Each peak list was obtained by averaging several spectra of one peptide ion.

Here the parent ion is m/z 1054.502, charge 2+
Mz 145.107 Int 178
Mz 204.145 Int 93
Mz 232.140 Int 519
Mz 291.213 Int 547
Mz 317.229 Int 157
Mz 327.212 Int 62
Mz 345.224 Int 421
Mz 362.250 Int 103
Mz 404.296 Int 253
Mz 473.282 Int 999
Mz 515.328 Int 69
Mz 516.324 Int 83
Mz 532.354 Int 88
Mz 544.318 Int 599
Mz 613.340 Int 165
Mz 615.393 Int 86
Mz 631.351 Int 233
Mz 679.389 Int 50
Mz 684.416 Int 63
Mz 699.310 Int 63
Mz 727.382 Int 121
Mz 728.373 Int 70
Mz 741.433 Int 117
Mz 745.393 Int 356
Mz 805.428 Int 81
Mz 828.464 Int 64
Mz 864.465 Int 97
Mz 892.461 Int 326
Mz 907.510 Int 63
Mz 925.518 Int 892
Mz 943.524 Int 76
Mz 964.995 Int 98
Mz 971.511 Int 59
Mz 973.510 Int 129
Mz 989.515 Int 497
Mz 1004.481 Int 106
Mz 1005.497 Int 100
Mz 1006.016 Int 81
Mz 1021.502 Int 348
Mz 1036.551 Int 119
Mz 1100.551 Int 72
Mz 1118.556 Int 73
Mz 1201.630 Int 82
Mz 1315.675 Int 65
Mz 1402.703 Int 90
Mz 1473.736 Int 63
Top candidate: (itraq4)-SIQASNFEPSGS(ph)M(ox)QLK(itraq4) [0.70]; or (itraq4)-SIQASNFEPS(ph)GSM(ox)QLK(itraq4) [0.30]
The doubt is over which residue is modified.
Annotated peaks (best match): {"tag ion": 145.107, "a1": 204.145, "b1": 232.140, "y1": 291.213, "a2": 317.229, "b2-H2O": 327.212, "b2": 345.224, "y2": 404.296, "b3": 473.282, "y3-NH3": 515.328, "a4": 516.324, "y3": 532.354, "b4": 544.318, "b5-H2O": 613.340, "y4-CH4SO": 615.393, "b5": 631.351, "y4": 679.389, "b6-H2O": 727.382, "b6-NH3": 728.373, "b6": 745.393, "y6-H3PO4": 805.428, "a7": 864.465, "b7": 892.461, "y8-H3PO4": 989.515, "b8-NH3": 1004.481, "b8-NH3 isotope": 1005.497, "b8": 1021.502, "b9-H2O": 1100.551, "b9": 1118.556}

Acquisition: This sample is of Plasmodium falciparum origin. Fragmentation was done with HCD.